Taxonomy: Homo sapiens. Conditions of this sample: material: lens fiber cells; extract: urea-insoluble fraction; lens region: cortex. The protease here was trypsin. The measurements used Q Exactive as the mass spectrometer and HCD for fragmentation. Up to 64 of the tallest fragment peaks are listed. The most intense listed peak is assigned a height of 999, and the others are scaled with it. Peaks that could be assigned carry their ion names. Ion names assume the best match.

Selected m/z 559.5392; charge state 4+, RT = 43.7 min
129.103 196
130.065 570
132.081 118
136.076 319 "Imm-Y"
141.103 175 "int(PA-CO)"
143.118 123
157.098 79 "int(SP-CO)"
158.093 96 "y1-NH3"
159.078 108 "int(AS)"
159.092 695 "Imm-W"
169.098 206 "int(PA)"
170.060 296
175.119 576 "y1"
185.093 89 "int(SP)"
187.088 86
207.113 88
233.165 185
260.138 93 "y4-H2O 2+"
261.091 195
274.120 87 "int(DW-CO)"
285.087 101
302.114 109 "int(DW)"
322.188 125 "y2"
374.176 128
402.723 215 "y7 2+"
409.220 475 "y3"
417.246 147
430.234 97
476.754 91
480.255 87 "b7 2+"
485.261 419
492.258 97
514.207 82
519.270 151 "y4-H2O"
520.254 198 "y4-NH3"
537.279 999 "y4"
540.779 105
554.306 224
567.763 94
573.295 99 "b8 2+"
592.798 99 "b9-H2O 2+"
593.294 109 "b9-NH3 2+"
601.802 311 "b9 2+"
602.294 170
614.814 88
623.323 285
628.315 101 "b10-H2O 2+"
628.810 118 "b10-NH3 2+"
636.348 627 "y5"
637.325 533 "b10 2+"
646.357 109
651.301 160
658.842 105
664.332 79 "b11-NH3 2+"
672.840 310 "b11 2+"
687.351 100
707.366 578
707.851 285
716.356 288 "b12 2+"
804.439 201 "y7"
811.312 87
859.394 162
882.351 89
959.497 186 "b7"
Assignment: EYRK[Carbamidomethyl]PIDWGAASPAVQSFR
Probability correct: 30%
Other candidates: [Carbamidomethyl]-EYRKPIDWGAASPAVQSFR, 25%; EYRKPID[Carbamidomethyl]WGAASPAVQSFR, 10%; E[Carbamidomethyl]YRKPIDWGAASPAVQSFR, 10%
The site of the modification is ambiguous.